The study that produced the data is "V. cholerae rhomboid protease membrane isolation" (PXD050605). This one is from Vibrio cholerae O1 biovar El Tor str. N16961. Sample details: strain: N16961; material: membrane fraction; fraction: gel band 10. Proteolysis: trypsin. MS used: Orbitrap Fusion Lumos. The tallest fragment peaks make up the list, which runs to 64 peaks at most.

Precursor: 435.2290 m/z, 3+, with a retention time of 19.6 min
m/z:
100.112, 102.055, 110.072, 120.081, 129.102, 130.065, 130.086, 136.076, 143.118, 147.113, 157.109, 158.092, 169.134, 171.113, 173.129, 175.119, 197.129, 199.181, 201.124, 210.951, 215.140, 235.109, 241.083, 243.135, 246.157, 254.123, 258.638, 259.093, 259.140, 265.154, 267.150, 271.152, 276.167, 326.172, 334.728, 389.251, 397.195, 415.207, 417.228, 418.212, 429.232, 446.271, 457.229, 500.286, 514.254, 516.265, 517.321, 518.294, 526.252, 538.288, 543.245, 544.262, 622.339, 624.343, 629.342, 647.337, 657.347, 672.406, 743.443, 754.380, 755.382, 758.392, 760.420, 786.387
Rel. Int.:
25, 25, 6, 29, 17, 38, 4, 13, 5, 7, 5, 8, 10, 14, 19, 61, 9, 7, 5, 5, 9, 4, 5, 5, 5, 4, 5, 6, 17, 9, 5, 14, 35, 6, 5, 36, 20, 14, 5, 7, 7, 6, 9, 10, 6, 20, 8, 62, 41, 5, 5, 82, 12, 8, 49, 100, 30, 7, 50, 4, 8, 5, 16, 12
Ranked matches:
1. RNWSIEEITR | 99%
PTMs: none | Molecular formula: C56H90N18O18 | Calculated mass: 1302.6680 Da | Mass error: -2.2 ppm | Share of listed intensity explained: 60% | Backbone bonds with an ion: 8 of 9 | Protein match: Tryptophanase (tnaA, Q9KN05) | Position in protein: 246-255 | Measured neutral mass: 1302.665 Da | Order not fixed by the main ion series: R1-N2
Ion assignments: 102.055 [Imm-E], 157.109 [y1-H2O], 158.092 [y1-NH3], 173.129 [int(SI-CO)], 175.119 [y1], 197.129 [int(IT-H2O)], 201.124 [int(SI)], 215.140 [int(IT)], 241.083 [int(EE-H2O)], 243.135 [int(IE)], 254.123 [b2-NH3], 259.093 [int(EE)], 259.140 [y2-NH3], 271.152 [b2], 276.167 [y2], 389.251 [y3], 457.229 [b3], 500.286 [y4-H2O], 516.265 [a4], 518.294 [y4], 526.252 [b4-H2O], 544.262 [b4], 647.337 [y5], 657.347 [b5], 758.392 [a6], 760.420 [y6], 786.387 [b6]